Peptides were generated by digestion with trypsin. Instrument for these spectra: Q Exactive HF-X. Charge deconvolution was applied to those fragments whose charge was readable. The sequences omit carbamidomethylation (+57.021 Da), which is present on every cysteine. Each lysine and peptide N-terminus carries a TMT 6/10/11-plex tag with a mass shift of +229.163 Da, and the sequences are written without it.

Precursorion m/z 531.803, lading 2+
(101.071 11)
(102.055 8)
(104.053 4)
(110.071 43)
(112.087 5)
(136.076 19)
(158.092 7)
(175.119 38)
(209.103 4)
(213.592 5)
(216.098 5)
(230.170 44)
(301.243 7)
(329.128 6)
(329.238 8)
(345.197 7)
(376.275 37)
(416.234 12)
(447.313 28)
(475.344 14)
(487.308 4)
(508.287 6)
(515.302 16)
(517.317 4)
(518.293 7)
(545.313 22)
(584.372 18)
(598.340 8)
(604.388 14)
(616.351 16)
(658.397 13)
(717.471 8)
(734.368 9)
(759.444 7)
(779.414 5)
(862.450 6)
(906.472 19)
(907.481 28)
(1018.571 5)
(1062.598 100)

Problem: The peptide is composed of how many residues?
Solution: Number of residues: 7.

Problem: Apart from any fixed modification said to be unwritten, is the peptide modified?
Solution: No.

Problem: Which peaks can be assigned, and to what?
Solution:
175.12  y1
518.29  y4
734.37  y6
329.24  b1
545.31  b3
658.40  b4
759.44  b5
158.09  y1-NH3
301.24  a1
517.32  a3
1062.60  prec
102.06  Imm-E
112.09  Imm-R-NH3
230.17  tag ion

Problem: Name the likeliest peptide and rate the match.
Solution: VSELTER - probable, 95%

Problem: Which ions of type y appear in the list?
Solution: y1, y4 and y6.

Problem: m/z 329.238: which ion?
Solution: Ion: b1. m/z: 329.238. Corresponds to the first residue (V), charge 1+.

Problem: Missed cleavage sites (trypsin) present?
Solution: Zero.

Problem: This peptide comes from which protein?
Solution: EMI domain-containing protein 1 (EMID1, Q96A84), residues 140 to 146.